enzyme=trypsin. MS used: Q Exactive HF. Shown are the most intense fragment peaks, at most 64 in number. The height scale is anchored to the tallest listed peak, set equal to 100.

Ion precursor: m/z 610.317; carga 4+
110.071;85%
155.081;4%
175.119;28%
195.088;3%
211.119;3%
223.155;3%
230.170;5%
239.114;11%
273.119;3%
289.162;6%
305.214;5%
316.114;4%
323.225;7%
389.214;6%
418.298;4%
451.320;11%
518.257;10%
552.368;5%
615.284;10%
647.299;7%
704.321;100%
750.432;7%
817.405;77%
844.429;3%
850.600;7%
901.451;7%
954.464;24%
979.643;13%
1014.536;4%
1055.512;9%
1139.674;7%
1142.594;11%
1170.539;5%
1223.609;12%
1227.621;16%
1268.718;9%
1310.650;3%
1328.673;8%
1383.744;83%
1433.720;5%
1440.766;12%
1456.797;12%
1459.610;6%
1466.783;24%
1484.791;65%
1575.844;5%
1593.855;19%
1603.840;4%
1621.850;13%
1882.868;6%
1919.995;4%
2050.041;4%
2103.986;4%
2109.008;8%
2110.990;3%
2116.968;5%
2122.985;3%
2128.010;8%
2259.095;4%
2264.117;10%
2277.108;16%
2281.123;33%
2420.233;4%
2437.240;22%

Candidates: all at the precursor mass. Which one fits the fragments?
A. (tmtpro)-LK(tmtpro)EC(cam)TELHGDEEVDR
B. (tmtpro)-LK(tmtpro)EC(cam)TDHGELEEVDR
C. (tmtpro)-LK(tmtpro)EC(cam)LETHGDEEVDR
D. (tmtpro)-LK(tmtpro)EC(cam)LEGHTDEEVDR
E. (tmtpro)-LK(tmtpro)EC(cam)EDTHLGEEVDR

Answer: E
For the b and y ions, the match counts are 11 for A, 11 for B, 11 for C, 11 for D and 20 for E.

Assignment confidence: 99%
Fragment ions:
704.321 y6
110.071 immonium H
1383.744 b6
817.405 y7
1484.791 b7
175.119 y1
954.464 y8
1466.783 b7-H2O
1593.855 a8
979.643 b3
1621.850 b8
1456.797 a7
239.114 internal-TH
518.257 y4
2264.117 b14
1268.718 b5
1055.512 y9
1139.674 b4
647.299 y5
850.600 b2
389.214 y3
1459.610 y12
1170.539 y10
305.214 tag ion
1603.840 b8-H2O
2050.041 b12
418.298 b1
316.114 internal-GEE
211.119 internal-TH-CO
273.119 y2-NH3